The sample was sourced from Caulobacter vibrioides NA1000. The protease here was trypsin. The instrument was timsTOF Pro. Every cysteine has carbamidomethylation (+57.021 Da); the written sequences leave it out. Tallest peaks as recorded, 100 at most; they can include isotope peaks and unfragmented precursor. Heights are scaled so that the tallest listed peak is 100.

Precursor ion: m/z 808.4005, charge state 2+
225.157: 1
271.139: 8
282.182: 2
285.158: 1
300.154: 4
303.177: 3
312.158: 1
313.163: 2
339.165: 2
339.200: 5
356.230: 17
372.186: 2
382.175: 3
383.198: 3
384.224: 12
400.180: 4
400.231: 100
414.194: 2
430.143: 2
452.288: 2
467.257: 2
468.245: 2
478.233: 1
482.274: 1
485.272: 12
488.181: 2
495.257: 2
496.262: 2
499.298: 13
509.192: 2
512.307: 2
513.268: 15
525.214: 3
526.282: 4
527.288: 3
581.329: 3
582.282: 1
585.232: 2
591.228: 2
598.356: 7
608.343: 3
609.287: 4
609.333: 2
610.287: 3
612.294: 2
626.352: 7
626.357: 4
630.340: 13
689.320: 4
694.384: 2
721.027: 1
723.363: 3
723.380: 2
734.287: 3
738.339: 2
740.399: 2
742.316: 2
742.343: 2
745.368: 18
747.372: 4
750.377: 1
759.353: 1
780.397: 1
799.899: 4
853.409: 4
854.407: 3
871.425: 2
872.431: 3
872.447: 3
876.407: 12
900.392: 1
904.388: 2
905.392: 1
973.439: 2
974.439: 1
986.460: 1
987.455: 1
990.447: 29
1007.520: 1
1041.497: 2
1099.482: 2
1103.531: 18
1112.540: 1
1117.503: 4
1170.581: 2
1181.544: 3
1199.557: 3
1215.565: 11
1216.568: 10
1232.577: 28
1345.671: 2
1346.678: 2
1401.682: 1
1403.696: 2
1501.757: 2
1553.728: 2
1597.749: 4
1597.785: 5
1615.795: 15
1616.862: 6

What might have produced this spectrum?
GGVGIELNMDMVPQR
Estimated confidence: 0.99

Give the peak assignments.
- 303.177: y2 +QR
- 400.231: y3 +P
- 499.298: y4 +V
- 630.340: y5 +M
- 745.368: y6 +D
- 876.407: y7 +M
- 990.447: y8 +N
- 1103.531: y9 +L
- 1232.577: y10 +E
- 1345.671: y11 +I
- 1501.757: y13 +VG
- 271.139: b4
- 384.224: b5 +I
- 513.268: b6 +E
- 626.352: b7 +L
- 740.399: b8 +N
- 871.425: b9 +M
- 986.460: b10 +D
- 1117.503: b11 +M
- 482.274: y4-NH3
- 495.257: b6-H2O
- 608.343: b7-H2O
- 723.363: b8-NH3
- 1099.482: b11-H2O
- 1199.557: b12-NH3
- 356.230: a5
- 485.272: a6
- 598.356: a7
- 1615.795: parent
- 496.262: b6-H2O iso1
- 987.455: b10 iso1
- 1346.678: y11 iso1
Probable co-eluting peptide: AEVMAAGFVFEGETR/2 at m/z 807.39, with b3 300.154, y6 738.339, y9 1041.497, y10 1112.540